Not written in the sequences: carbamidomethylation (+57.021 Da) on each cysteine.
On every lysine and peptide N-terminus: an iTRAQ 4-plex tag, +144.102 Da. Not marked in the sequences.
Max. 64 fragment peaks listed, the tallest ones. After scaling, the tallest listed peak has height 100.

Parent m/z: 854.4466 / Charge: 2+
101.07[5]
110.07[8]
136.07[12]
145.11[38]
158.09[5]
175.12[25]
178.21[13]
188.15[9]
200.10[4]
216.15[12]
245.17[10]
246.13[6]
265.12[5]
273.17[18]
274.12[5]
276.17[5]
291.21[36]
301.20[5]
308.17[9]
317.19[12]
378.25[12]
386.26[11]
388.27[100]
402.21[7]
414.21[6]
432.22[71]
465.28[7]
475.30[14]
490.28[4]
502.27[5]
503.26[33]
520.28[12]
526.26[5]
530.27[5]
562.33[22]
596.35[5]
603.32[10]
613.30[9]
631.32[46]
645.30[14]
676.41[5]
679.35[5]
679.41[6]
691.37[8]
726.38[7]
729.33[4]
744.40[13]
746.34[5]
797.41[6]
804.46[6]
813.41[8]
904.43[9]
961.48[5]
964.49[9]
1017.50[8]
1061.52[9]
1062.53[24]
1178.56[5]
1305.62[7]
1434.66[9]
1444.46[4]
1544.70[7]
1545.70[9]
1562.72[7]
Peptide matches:
1. ATDAQLCLESSPK [0.99]
Molecular formula: C66[13C]6H122N18[15N]2O25S
Monoisotopic mass: 1706.8753 Da
Matched intensity: 58%
Bonds covered: 12 of 12
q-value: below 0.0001
Neutral mass: 1706.879 Da
Stretches of unproven order: none
Peak identities:
101.07	Imm-Q
145.11	cleaved tag
188.15	a1
200.10	internal-AQ
216.15	b1
246.13	internal-LC-CO
274.12	internal-LC
291.21	y1
317.19	b2
388.27	y2
414.21	b3-H2O
432.22	b3
475.30	y3
503.26	b4
562.33	y4
603.32	y9++
631.32	b5
691.37	y5
726.38	b6-H2O
744.40	b6
804.46	y6
904.43	b7
964.49	y7

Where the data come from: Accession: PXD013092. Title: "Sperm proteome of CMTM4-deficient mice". Species: Mus musculus. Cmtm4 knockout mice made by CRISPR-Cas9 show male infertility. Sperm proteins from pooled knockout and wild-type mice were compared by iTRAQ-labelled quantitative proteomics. Conditions of this sample: material: sperm; itraq mix: Cmtm4 knockout and wild type. enzyme=trypsin. Instrument = Q Exactive.